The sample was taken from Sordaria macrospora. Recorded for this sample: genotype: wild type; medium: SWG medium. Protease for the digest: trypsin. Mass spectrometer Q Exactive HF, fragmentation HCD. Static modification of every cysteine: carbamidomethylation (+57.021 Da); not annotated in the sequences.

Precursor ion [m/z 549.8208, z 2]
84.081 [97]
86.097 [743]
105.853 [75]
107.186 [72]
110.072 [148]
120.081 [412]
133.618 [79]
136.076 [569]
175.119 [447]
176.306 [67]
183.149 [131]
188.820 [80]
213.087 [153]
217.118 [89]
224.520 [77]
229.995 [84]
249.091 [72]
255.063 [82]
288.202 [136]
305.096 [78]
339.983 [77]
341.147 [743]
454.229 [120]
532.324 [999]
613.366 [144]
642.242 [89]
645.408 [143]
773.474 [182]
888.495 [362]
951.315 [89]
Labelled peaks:
m/z 86.097: imm(L/I)
m/z 120.081: imm(F)
m/z 175.119: y1
m/z 183.149: a2
m/z 213.087: int PD
m/z 341.147: int PDQ
m/z 454.229: b4
m/z 532.324: y4
m/z 645.408: y5
m/z 773.474: y6
m/z 888.495: y7
Potential peptides:
* LPDQIPLFR - 99%
Mods: none
Error: +3.4 ppm
Backbone bonds with an ion: 5 of 8
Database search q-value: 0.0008
Neutral mass: 1097.627 Da
Order not shown by the fragments: L1-P2, P6-F8